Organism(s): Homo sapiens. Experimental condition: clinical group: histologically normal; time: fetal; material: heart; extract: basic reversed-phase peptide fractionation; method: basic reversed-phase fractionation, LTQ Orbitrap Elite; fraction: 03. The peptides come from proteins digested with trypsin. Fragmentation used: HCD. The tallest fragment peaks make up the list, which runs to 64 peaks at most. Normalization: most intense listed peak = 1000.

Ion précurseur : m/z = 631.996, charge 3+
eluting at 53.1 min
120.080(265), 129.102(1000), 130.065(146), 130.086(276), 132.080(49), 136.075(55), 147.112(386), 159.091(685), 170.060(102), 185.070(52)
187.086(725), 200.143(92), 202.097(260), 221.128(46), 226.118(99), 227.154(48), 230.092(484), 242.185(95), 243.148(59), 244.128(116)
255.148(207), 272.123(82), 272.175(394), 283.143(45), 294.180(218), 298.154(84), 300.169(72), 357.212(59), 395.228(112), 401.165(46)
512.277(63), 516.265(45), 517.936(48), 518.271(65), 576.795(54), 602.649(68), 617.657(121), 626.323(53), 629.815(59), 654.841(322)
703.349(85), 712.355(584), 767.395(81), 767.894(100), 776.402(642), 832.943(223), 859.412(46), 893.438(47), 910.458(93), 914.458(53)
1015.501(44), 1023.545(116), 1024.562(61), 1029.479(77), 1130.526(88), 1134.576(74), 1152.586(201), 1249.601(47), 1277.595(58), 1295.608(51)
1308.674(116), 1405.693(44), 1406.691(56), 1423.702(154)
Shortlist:
1. (+43.01)-WLKDGVELTREETFK (0.99)
Modifications: carbamylation on the N-terminus | Monoisotopic mass: 1892.9632 Da | Intensity explained: 70% | Cleavages seen: 10 of 14 | Protein match: Myosin-binding protein C, cardiac-type (MYBPC3, Q14896) | Residues: 486-500 | Species: Homo sapiens | Order not shown by the fragments: G5-V6, T9-E12
Fragment ions: 120.080 [immonium F]; 129.102 [y1-H2O]; 130.086 [y1-NH3]; 147.112 [y1]; 159.091 [immonium W]; 202.097 [a1]; 230.092 [b1]; 242.185 [internal LK]; 244.128 [internal KD]; 272.123 [internal DGV]; 294.180 [y2]; 357.212 [internal LKD]; 395.228 [y3]; 401.165 [internal DGVE]; 512.277 [y8^2]; 517.936 [y13^3]; 518.271 [y13^3+i]; 576.795 [y9^2]; 654.841 [y11^2]; 703.349 [y12-H2O^2]; 712.355 [y12^2]; 767.395 [y13-H2O^2]; 767.894 [y13-NH3^2]; 776.402 [y13^2]; 832.943 [y14^2]; 893.438 [y7-NH3]; 910.458 [y7]; 1023.545 [y8]; 1134.576 [y9-H2O]; 1152.586 [y9]; 1308.674 [y11]; 1405.693 [y12-H2O]; 1406.691 [y12-H2O+i]; 1423.702 [y12]